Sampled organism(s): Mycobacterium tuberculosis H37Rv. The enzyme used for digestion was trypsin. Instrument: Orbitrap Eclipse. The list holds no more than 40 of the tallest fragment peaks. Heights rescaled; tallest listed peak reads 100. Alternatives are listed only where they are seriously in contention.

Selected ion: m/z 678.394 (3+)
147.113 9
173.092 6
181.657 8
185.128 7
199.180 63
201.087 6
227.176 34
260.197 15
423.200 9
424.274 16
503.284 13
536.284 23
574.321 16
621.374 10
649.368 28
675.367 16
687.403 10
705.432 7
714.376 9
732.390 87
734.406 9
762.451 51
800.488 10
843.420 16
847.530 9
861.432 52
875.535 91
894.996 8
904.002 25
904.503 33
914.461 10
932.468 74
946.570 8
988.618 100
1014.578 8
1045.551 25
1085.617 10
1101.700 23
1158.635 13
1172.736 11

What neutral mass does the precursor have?
Using (m/z − 1.00728) × 3, the mass is 2032.160 Da.

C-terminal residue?
Lysine (K)

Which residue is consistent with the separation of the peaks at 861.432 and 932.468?
The residue mass of alanine (A) is 71.037, which matches the gap of 71.036.

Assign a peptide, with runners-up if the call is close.
IILIDHGIIIAEGTANELK
Probability: 0.99

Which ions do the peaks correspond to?
y1+	147.113
int TA	173.092
int IA	185.128
a2+	199.180
int AE	201.087
b2+	227.176
y2+	260.197
int IDHG	423.200
y4+	503.284
y5+	574.321
y6+	675.367
b6+	705.432
y7-H2O+	714.376
y7+	732.390
b7+	762.451
y8-H2O+	843.420
y8+	861.432
b8+	875.535
y17-H2O++	894.996
y17++	904.002
y17++ 13C	904.503
y9-H2O+	914.461
y9+	932.468
b9+	988.618
y10+	1045.551
b10+	1101.700
y11+	1158.635
b11+	1172.736

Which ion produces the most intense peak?
The identity of the m/z 988.618 peak is b9+: the first 9 residues (IILIDHGII), charge 1+.

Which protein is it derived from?
Doxorubicin resistance ATP-binding protein DrrA (drrA, P9WQL9), residues 210 to 228.